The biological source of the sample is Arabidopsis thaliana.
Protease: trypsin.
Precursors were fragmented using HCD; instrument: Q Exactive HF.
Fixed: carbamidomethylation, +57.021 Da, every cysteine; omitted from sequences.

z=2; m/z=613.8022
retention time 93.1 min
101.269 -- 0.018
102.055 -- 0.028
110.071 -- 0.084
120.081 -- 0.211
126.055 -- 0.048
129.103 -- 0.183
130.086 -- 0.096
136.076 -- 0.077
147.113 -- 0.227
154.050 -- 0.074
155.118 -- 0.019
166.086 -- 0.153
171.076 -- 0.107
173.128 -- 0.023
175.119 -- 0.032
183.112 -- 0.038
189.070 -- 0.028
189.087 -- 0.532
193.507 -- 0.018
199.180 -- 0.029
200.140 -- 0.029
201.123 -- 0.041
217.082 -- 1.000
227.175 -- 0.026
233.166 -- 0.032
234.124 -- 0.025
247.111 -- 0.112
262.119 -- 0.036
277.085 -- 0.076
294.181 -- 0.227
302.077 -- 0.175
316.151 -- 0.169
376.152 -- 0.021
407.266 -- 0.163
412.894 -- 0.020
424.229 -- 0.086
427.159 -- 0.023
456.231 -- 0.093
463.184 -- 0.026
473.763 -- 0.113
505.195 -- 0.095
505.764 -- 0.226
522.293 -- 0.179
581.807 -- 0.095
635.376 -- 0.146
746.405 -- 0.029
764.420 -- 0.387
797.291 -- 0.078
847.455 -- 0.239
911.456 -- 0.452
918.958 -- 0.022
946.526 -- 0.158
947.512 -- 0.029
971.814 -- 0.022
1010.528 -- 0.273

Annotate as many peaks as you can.
147.113: y1, 294.181: y2, 407.266: y3, 522.293: y4, 635.376: y5, 764.420: y6, 911.456: y7, 456.231: y7++, 1010.528: y8, 505.764: y8++, 217.082: b2, 316.151: b3, 463.184: b4, 129.103: y1-H2O, 130.086: y1-NH3, 746.405: y6-H2O, 847.455: y7-CH4SO, 424.229: y7-CH4SO++, 946.526: y8-CH4SO, 473.763: y8-CH4SO++, 189.087: a2, 581.807: parent-CH4SO++, 247.111: internal VM[+15.9949], 277.085: internal M[+15.9949]E, 376.152: internal EVM[+15.9949], 505.195: internal EVM[+15.9949]E, 102.055: Imm-E, 120.081: Imm-F

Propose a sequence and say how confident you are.
1) SEVM[+15.9949]EIDLFK - 99%

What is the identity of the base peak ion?
Ion: b2. m/z: 217.082. Corresponds to the first 2 residues (SE), charge 1+.

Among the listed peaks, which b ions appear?
b2, b3 and b4.